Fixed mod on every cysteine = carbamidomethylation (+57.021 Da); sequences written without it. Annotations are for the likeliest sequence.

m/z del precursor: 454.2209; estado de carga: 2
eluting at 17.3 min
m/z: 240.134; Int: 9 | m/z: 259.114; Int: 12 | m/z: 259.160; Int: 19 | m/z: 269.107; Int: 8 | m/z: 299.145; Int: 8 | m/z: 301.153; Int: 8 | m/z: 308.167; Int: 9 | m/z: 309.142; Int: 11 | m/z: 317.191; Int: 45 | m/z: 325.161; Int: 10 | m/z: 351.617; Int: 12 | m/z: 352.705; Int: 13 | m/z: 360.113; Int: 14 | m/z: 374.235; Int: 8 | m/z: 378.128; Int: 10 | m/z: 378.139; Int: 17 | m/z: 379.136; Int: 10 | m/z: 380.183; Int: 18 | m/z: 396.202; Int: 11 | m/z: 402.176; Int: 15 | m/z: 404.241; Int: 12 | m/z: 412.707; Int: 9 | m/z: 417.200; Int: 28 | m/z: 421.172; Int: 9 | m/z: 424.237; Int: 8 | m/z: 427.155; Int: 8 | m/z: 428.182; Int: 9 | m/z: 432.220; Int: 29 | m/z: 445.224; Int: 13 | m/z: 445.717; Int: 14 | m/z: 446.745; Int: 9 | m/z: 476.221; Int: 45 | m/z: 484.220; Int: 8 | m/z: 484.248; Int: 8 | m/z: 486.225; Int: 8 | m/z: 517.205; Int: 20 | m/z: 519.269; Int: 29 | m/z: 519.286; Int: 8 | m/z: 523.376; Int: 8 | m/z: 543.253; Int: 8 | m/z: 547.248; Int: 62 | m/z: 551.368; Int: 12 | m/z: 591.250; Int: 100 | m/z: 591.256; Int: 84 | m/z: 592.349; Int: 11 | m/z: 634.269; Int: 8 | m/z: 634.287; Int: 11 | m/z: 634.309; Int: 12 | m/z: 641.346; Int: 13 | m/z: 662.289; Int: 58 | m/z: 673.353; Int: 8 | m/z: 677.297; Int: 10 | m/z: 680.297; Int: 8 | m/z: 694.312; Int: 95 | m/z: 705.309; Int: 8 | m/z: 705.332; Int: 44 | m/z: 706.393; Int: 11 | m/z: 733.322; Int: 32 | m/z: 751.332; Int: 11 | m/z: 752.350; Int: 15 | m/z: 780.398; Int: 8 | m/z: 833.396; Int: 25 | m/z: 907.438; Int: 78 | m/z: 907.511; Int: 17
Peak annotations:
mz,ion
317.191,y3 +AAR
432.220,y4 +D
547.248,y5 +D
694.312,y6 +F
476.221,b4
591.250,b5 +D
662.289,b6 +A
733.322,b7 +A
677.297,y6-NH3
833.396,y7-NH3
417.200,y7-NH3 2+
634.287,a6
705.332,a7
445.224,precursor-H2O 2+
445.717,precursor-NH3 2+
907.438,precursor
378.128,int(FDD)
Proposed sequence: GRFDDAAR (0.99)
Chemical formula: C37H58N14O13
Error: -3.9 ppm
Matched intensity: 54%
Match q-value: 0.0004
Protein: Malate synthase A (aceB, P08997)
Residues: 502-509

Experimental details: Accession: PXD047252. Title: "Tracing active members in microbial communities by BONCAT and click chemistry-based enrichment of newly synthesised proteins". Species listed for the study: Saccharomyces cerevisiae and Escherichia coli str. K-12 substr. W3110. Sample conditions: extract: newly synthesised protein eluate (amino acid-blocked streptavidin beads). The protease used was trypsin. MS used: Bruker Daltonics timsTOF series.